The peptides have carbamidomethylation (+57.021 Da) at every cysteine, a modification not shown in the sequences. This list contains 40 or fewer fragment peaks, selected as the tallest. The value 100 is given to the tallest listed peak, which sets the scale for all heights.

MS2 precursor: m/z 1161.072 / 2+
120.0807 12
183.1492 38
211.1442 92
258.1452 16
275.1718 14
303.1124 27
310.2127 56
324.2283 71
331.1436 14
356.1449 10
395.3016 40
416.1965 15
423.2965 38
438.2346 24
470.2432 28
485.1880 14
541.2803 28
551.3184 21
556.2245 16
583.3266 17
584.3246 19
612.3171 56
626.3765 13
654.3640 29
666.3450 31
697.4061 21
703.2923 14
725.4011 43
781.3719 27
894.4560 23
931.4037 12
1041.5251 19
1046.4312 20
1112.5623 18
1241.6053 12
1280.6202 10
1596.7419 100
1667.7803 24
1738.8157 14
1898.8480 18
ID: LPLVCAAPEEEAFLDDLYQK (0.99)
Chemical formula: C105H161N23O34S | Intensity explained: 93% | Backbone bonds with an ion: 15 of 19 | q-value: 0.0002 | Stretches of unproven order: L1-P2, P8-E10, Q19-K20
Annotation: 120.0807 imm F | 183.1492 a2 | 211.1442 b2 | 258.1452 y2-NH3 | 275.1718 y2 | 303.1124 CAA internal | 310.2127 PLV internal | 324.2283 b3 | 331.1436 VCA internal | 356.1449 PEE internal | 395.3016 a4 | 423.2965 b4 | 438.2346 y3 | 470.2432 PLVC internal | 485.1880 PEEE internal | 541.2803 PLVCA internal | 551.3184 y4 | 556.2245 PEEEA internal | 583.3266 b5 | 612.3171 PLVCAA internal | 654.3640 b6 | 666.3450 y5 | 697.4061 a7 | 703.2923 PEEEAF internal | 725.4011 b7 | 781.3719 y6 | 894.4560 y7 | 1041.5251 y8 | 1112.5623 y9 | 1241.6053 y10 | 1280.6202 b12 | 1596.7419 y13 | 1667.7803 y14 | 1738.8157 y15 | 1898.8480 y16

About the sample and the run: enzyme=trypsin. Mass spectrometer Orbitrap Exploris 480, fragmentation HCD.